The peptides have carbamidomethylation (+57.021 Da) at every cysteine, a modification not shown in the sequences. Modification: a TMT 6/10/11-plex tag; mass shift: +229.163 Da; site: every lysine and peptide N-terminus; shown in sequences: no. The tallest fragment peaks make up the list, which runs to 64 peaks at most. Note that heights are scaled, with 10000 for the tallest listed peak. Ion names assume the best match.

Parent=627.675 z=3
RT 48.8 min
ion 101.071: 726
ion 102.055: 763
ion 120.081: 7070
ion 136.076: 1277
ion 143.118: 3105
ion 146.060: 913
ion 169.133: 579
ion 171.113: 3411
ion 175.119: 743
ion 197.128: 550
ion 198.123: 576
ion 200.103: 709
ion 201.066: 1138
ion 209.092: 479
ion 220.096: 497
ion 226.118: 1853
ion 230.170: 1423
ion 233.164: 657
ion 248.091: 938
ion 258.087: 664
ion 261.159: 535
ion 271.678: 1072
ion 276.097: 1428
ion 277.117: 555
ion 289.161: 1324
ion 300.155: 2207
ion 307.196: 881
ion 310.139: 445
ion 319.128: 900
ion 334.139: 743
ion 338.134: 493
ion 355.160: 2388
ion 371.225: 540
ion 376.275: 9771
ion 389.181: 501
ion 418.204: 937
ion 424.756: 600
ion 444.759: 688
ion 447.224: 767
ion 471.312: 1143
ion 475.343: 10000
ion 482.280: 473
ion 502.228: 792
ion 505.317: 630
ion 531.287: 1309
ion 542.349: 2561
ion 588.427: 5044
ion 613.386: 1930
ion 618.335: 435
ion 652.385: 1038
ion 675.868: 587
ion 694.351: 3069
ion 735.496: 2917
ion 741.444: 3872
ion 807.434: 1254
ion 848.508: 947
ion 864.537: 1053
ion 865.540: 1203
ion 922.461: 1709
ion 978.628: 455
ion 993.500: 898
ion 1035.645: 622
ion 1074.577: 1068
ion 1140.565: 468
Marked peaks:
- y1 +R, 175.119
- y2 +N, 289.161
- y3 +E, 418.204
- y4 +L, 531.287
- y5 +Y, 694.351
- y6 +I, 807.434
- y7 +D, 922.461
- y8 +A, 993.500
- y9 +F, 1140.565
- y11^3 +AQ, 447.224
- b2 +QL, 471.312
- b3 +A, 542.349
- b4 +A, 613.386
- b5 +Q, 741.444
- b8 +FAD, 1074.577
- int(ADI), 300.155
- int(FAD), 334.139
- immonium Q, 101.071
- immonium E, 102.055
- immonium F, 120.081
- immonium Y, 136.076
- intact tag, 230.170
Sequence: QLAAQFADIYLENR
Estimated confidence: 99%
Modifications: only the fixed ones
Formula: C82[13C]4H134N21[15N]O25
Share of listed intensity explained: 37%
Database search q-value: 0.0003
Measured neutral mass: 1880.003 Da

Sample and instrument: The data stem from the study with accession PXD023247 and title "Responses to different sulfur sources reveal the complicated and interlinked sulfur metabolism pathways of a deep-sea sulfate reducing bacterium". The sample comes from Oceanidesulfovibrio marinus. The sample: run type: fraction series; strain: CS1; material: cells. Peptides were generated by digestion with trypsin. How were the spectra acquired? On Q Exactive Plus, using HCD.